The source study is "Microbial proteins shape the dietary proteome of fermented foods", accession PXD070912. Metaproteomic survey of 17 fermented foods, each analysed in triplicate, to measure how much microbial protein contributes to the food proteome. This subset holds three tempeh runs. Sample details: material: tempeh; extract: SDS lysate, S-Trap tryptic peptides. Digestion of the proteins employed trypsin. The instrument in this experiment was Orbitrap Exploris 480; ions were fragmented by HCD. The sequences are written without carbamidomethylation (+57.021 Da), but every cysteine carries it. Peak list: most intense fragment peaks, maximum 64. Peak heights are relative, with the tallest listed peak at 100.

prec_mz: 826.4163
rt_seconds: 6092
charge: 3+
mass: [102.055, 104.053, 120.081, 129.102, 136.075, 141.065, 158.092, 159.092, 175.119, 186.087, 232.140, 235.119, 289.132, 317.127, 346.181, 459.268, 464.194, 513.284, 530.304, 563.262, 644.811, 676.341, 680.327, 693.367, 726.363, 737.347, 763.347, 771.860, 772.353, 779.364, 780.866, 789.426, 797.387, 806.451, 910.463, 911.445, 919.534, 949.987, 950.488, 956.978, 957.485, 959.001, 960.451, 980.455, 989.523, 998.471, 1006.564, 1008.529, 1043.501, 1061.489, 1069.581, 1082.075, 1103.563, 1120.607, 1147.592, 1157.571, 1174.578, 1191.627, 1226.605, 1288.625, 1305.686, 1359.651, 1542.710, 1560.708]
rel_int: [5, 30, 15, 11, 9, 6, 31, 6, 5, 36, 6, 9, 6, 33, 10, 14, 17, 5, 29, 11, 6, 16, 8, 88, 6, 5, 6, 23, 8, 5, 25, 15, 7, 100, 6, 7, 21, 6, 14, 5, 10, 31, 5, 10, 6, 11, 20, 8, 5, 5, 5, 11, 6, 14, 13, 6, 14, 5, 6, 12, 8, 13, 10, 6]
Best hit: unassigned